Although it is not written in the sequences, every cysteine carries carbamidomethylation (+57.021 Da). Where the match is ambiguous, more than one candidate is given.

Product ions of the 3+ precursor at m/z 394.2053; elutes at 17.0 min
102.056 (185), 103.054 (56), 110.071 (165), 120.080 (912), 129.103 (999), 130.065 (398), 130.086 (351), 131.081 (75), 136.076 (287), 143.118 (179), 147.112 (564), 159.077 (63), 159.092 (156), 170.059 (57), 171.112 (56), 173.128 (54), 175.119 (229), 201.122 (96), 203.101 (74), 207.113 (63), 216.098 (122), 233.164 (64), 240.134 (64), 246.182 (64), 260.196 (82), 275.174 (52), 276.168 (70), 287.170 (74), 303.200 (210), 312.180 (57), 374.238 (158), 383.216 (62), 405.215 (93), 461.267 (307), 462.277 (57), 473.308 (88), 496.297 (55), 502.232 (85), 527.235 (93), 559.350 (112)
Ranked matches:
1. FKEWESAGVK	0.99
Molecular formula: C55H81N13O16
Theoretical neutral mass: 1179.5924 Da
Precursor error: +1.4 ppm
Bonds covered: 7 of 9
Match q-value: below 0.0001
Marked peaks:
102.06,immonium E
120.08,immonium F
129.10,y1-H2O
130.09,y1-NH3
131.08,int(SA-CO)
147.11,y1
159.08,int(SA)
159.09,immonium W
216.10,int(SAG)
246.18,y2
276.17,b2
303.20,y3
374.24,y4
405.22,b3
461.27,y5

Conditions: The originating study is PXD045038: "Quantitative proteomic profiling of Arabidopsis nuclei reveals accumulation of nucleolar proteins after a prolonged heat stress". The sample under study is from Arabidopsis thaliana. Sample details: strain: Col-0; material: seedling nuclei; time: 15-day-old seedlings; medium: MS medium with 1% sucrose; extract: nuclear protein extract. Digestion was done with trypsin. Instrument | Q Exactive Plus.